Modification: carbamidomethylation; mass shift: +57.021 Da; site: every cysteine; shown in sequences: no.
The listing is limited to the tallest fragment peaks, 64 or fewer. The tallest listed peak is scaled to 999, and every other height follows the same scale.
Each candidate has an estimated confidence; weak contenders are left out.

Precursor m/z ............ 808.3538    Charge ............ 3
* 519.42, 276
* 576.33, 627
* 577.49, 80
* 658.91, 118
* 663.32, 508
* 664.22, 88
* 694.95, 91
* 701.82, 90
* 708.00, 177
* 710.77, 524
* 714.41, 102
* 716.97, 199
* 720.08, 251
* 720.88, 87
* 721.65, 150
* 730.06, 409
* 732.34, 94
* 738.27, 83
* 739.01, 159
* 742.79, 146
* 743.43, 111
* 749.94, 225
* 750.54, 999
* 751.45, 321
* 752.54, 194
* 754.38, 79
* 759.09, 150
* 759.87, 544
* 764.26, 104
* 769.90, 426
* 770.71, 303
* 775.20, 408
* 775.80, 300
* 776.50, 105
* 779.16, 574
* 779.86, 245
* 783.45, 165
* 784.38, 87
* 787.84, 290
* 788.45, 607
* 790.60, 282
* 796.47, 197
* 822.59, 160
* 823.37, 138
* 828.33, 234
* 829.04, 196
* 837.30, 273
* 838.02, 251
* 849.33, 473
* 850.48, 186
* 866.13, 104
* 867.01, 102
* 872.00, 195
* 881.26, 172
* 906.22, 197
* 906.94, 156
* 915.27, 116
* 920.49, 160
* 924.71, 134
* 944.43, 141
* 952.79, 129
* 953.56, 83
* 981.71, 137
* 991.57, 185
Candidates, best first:
#1 TLDVNHSTS(ph)PNGEAAVSSGGDTAR, probability 70%
#2 TLDVNHST(ph)SPNGEAAVSSGGDTAR, probability 10%
Measured neutral mass: 2422.040 Da
Annotation, taking the likeliest candidate:
* 519.42, 276 = y5
* 576.33, 627 = y6
* 577.49, 80 = y6 13C
* 658.91, 118 = n/a
* 663.32, 508 = y7
* 664.22, 88 = y7 13C
* 694.95, 91 = y15(2+)
* 701.82, 90 = n/a
* 708.00, 177 = n/a
* 710.77, 524 = n/a
* 714.41, 102 = n/a
* 716.97, 199 = b13(2+)
* 720.08, 251 = n/a
* 720.88, 87 = n/a
* 721.65, 150 = n/a
* 730.06, 409 = n/a
* 732.34, 94 = n/a
* 738.27, 83 = n/a
* 739.01, 159 = b15-98(2+)
* 742.79, 146 = n/a
* 743.43, 111 = n/a
* 749.94, 225 = n/a
* 750.54, 999 = y8
* 751.45, 321 = y8 13C
* 752.54, 194 = n/a
* 754.38, 79 = n/a
* 759.09, 150 = n/a
* 759.87, 544 = n/a
* 764.26, 104 = n/a
* 769.90, 426 = n/a
* 770.71, 303 = n/a
* 775.20, 408 = n/a
* 775.80, 300 = p-98(3+)
* 776.50, 105 = n/a
* 779.16, 574 = n/a
* 779.86, 245 = n/a
* 783.45, 165 = n/a
* 784.38, 87 = n/a
* 787.84, 290 = b15(2+)
* 788.45, 607 = n/a
* 790.60, 282 = n/a
* 796.47, 197 = n/a
* 822.59, 160 = n/a
* 823.37, 138 = n/a
* 828.33, 234 = n/a
* 829.04, 196 = n/a
* 837.30, 273 = n/a
* 838.02, 251 = n/a
* 849.33, 473 = y9
* 850.48, 186 = n/a
* 866.13, 104 = n/a
* 867.01, 102 = n/a
* 872.00, 195 = n/a
* 881.26, 172 = n/a
* 906.22, 197 = n/a
* 906.94, 156 = n/a
* 915.27, 116 = n/a
* 920.49, 160 = y10
* 924.71, 134 = b18(2+)
* 944.43, 141 = n/a
* 952.79, 129 = n/a
* 953.56, 83 = n/a
* 981.71, 137 = b20(2+)
* 991.57, 185 = y11

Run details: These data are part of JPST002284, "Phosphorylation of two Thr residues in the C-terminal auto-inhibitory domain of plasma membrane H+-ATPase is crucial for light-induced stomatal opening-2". The material is from Arabidopsis thaliana. The sample: material: guard cell protoplasts; extract: phosphopeptide enrichment (HAMMOC titania). Enzymatic digestion was performed using trypsin. The data come from LTQ Orbitrap. Low-resolution MS/MS; allow 0.5 m/z on fragment masses.